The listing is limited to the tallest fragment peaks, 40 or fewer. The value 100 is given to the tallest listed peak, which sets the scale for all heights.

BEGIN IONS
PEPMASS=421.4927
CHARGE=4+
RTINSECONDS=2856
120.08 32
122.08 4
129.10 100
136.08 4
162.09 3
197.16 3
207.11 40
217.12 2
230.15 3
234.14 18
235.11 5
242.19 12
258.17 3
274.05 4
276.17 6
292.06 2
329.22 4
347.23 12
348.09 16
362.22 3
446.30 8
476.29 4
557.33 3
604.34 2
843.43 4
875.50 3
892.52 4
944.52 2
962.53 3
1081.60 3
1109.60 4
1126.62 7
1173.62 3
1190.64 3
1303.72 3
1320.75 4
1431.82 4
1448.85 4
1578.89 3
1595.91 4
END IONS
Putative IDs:
1. SFKLQTKEFQVLKS, confident, 99%
Mods: none
Formula: C78H127N19O22
Matched intensity: 53%
Cleavages seen: 10 of 13
Protein match: Beta-galactoside alpha-2,6-sialyltransferase 1 (ST6GAL1, P15907)
Location: 37-50
Organism: Homo sapiens
Neutral mass: 1681.942 Da
Order not shown by the fragments: T6-E8, K13-S14
Fragment assignments:
Imm-F	120.08
a2+	207.11
y2-NH3+	217.12
internal-TK	230.15
y2+	234.14
b2+	235.11
internal-KL	242.19
internal-FK	276.17
y3-H2O+	329.22
y3+	347.23
y4+	446.30
b4+	476.29
y5-NH3+	557.33
b5+	604.34
b8-H2O+	944.52
b8+	962.53
a9+	1081.60
b9+	1109.60
y10-NH3+	1190.64
y11-NH3+	1303.72
y11+	1320.75
y12+	1448.85
y13-NH3+	1578.89
y13+	1595.91

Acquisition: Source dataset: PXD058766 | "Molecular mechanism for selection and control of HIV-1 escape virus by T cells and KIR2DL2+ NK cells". The study's record names Homo sapiens and Human immunodeficiency virus 1. Sample conditions: strain: CD4.221-C*12:02; material: B lymphoblastoid cells; treatment: HIV-1 NL4-3 PolV472A infection; genotype: virus Pol V472A mutant; time: 3 days post infection; extract: HLA class I peptides (W6/32 immunoprecipitation); fraction: odd fraction pool. Protease: none. The instrument was Q Exactive HF.